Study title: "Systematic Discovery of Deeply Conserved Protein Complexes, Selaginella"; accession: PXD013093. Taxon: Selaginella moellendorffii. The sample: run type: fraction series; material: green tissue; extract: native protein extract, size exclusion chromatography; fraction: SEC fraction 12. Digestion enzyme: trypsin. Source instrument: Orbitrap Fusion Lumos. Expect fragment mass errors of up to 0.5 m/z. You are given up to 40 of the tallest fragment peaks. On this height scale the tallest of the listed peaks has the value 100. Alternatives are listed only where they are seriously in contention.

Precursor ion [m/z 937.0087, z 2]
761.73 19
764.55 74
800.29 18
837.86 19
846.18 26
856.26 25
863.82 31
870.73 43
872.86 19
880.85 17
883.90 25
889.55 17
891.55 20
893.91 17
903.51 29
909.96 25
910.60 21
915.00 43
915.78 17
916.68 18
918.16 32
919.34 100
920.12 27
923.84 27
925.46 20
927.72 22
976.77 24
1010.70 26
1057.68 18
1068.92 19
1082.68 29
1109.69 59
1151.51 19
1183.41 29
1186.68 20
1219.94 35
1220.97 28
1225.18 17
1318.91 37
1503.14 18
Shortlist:
* LLEAQVDQLVFEELAR, probability 90%
Modifications: none | Bonds covered: 6 of 15 | Neutral mass: 1872.003 Da
Peak labels: 764.55 y6+; 1109.69 b10+; 1318.91 y11+; 1219.94 y10+; 863.82 y7+; 1220.97 y10+ iso1; 1010.70 b9+; 976.77 y8+; 880.85 y15++